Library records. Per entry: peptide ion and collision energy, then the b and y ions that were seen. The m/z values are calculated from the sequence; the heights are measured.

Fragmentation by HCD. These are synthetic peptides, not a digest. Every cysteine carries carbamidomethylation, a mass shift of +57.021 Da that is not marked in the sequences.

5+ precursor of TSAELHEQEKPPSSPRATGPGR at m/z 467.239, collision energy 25
590.315	100 [y12^2]
393.879	78 [y12^3]
541.789	46 [y11^2]
610.978	41 [y17^3]
189.087	40 [b2]
565.292	31 [y16^3]
648.673	29 [y18^3]
691.687	26 [y19^3]
487.262	25 [y5]
522.278	8 [y15^3]
493.262	7 [y10^2]
436.577	4 [y13^3]
232.140	4 [y2]
175.119	3 [y1]
592.295	3 [b16^3]
406.230	3 [y8^2]
654.363	3 [y13^2]
847.434	3 [y16^2]
361.528	3 [y11^3]
715.366	3 [y20^3]
479.592	3 [y14^3]
1025.453	3 [b9]
449.746	2 [y9^2]
260.124	2 [b3]
320.158	2 [b6^2]
385.188	1 [b10^3]

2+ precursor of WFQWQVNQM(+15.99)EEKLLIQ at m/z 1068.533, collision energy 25
462.214	100 [b3]
260.160	93 [y2]
882.414	68 [b13^2]
147.076	60 [y1]
875.420	58 [b6]
1261.646	56 [y10]
938.956	52 [b14^2]
334.155	45 [b2]
776.352	45 [b5]
1360.714	36 [y11]
648.293	31 [b4]
1488.773	29 [y12]
1674.852	27 [y13]
614.424	25 [y5]
995.498	19 [b15^2]
1876.905	19 [b14]
1019.544	19 [y8]
1522.642	15 [b11]
1763.821	15 [b13]
373.245	12 [y3]
989.463	12 [b7]
872.509	12 [y7]
901.959	9 [y14^2]
743.466	9 [y6]
1147.603	9 [y9]
1264.557	8 [b9]
486.329	7 [y4]
1393.599	7 [b10]

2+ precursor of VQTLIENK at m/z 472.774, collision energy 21
717.414	100 [y6]
228.134	91 [b2]
616.366	14 [y5]
423.240	14 [y7^2]
503.282	14 [y4]
329.182	12 [b3]
261.156	11 [y2]
390.198	10 [y3]
845.473	6 [y7]
442.266	3 [b4]
555.350	2 [b5]
147.113	2 [y1]
684.393	1 [b6]
359.211	1 [y6^2]
308.687	1 [y5^2]
798.436	1 [b7]

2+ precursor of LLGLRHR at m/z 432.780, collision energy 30
175.119	100 [y1]
690.441	42 [b6]
553.382	29 [b5]
376.238	21 [y6^2]
638.385	19 [y5]
312.178	15 [y2]
227.175	15 [b2]
319.696	12 [y5^2]
284.197	9 [b3]
751.469	3 [y6]
468.279	2 [y3]
397.281	2 [b4]

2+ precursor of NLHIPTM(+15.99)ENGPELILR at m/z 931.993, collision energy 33
365.193	100 [b3]
1385.709	39 [y12]
478.277	26 [b4]
1498.793	4 [y13]
175.119	4 [y1]
911.531	3 [y8]
514.371	3 [y4]
693.358	3 [y12^2]
818.430	3 [y14^2]
797.488	2 [y7]
1040.573	2 [y9]
749.900	2 [y13^2]
740.466	2 [y6]
288.203	2 [y2]
1288.657	1 [y11]
228.134	1 [b2]
401.287	1 [y3]
676.378	1 [b6]

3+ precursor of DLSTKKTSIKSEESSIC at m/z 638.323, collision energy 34
179.048	100 [y1]
229.118	8 [b2]
292.133	5 [y2]
811.418	4 [b15^2]
316.150	2 [b3]
724.386	2 [b13^2]
974.552	2 [b9]
767.902	1 [b14^2]
867.960	1 [b16^2]
673.388	1 [b6]
551.827	1 [b10^2]
659.864	1 [b12^2]
774.436	1 [b7]
595.343	1 [b11^2]
861.468	1 [b8]
417.198	1 [b4]
1102.647	1 [b10]
545.293	1 [b5]
1189.679	1 [b11]
526.750	1 [y9^2]
842.925	1 [y15^2]
387.721	1 [b7^2]

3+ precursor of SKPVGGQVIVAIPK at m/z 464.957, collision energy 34
244.166	100 [y2]
527.355	35 [y5]
654.357	26 [b7]
753.425	21 [b8]
640.439	19 [y6]
428.287	19 [y4]
216.134	12 [b2]
147.113	12 [y1]
357.250	8 [y3]
739.508	6 [y7]
327.682	4 [b7^2]
526.298	4 [b6]
866.509	3 [b9]
377.216	3 [b8^2]
412.255	2 [b4]
469.277	2 [b5]
981.609	2 [y10]
264.181	2 [y5^2]
320.723	1 [y6^2]
589.369	1 [y12^2]
1080.678	1 [y11]
157.097	1 [b3^2]
313.187	1 [b3]
235.142	1 [b5^2]

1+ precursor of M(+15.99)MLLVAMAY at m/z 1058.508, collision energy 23
877.434	100 [b8]
675.357	83 [b6]
806.397	82 [b7]
604.320	66 [b5]
505.251	41 [b4]
392.167	22 [b3]
667.348	8 [y6]
279.083	7 [b2]
554.264	6 [y5]
780.432	4 [y7]
455.196	2 [y4]
253.118	1 [y2]
384.159	1 [y3]

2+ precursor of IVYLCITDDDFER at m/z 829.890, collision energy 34
1170.473	100 [y9]
213.160	96 [b2]
897.358	84 [y7]
1010.443	55 [y8]
451.230	50 [y3]
175.119	44 [y1]
681.284	44 [y5]
1283.557	43 [y10]
566.257	39 [y4]
1446.621	38 [y11]
376.223	37 [b3]
796.311	24 [y6]
304.162	5 [y2]
489.307	2 [b4]
1545.689	2 [y12]

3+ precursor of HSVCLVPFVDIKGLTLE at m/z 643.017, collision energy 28
696.350	100 [b6]
597.281	51 [b5]
148.060	37 [y1]
616.350	30 [y11^2]
1231.693	24 [y11]
888.504	23 [y8]
484.197	23 [b4]
987.572	17 [y9]
660.393	16 [y6]
940.471	13 [b8]
773.477	12 [y7]
261.145	10 [y2]
299.144	9 [b5^2]
242.602	8 [b4^2]
324.167	7 [b3]
397.205	7 [b7^2]
1267.650	7 [b11]
362.192	6 [y3]
1154.566	6 [b10]
1134.641	4 [y10]
348.679	4 [b6^2]

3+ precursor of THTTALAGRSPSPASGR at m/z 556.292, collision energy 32
714.881	100 [y15^2]
239.114	42 [b2]
664.357	37 [y14^2]
613.834	11 [y13^2]
578.315	8 [y12^2]
521.773	5 [y11^2]
340.162	5 [b3]
671.347	4 [y7]
758.379	3 [y8]
486.254	2 [y10^2]
487.262	2 [y5]
175.119	1 [y1]
512.246	1 [b5]
783.411	1 [y16^2]
625.330	1 [b6]
498.765	1 [b10^2]
574.294	1 [y6]
336.177	1 [y7^2]
441.209	1 [b4]
696.367	1 [b7]
244.135	1 [y5^2]
590.807	1 [b12^2]
746.879	1 [b16^2]
319.172	1 [y3]
457.744	1 [y9^2]
674.852	1 [b14^2]
232.140	1 [y2]
639.333	1 [b13^2]
390.210	1 [y4]
455.249	1 [b9^2]

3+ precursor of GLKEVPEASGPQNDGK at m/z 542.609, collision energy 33
527.319	100 [b5]
658.315	83 [y6]
329.661	82 [y6^2]
715.337	67 [y7]
802.369	59 [y8]
753.414	53 [b7]
433.204	46 [y4]
312.689	39 [b6^2]
358.172	37 [y7^2]
204.134	35 [y2]
147.113	31 [y1]
873.406	27 [y9]
401.688	21 [y8^2]
561.263	21 [y5]
428.250	19 [b4]
824.451	19 [b8]
550.254	17 [y11^2]
377.211	17 [b7^2]
319.161	13 [y3]
171.113	12 [b2]
412.729	10 [b8^2]
299.208	6 [b3]
1002.449	5 [y10]

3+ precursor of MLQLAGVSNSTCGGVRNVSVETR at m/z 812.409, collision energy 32
939.958	100 [y18^2]
975.477	78 [y19^2]
861.913	52 [y16^2]
1032.019	40 [y20^2]
373.190	34 [b3]
276.167	18 [y2]
1096.048	17 [y21^2]
911.447	16 [y17^2]
818.397	11 [y15^2]
245.132	11 [b2]
761.376	6 [y14^2]
486.274	5 [b4]
175.119	5 [y1]
717.860	3 [y13^2]
296.158	3 [y5^2]
804.421	3 [y7]
667.336	3 [y12^2]
614.333	2 [b6]
591.310	2 [y5]
587.320	2 [y11^2]
1152.590	2 [y22^2]
690.378	2 [y6]
405.209	2 [y3]
557.312	2 [b5]
966.475	1 [b19^2]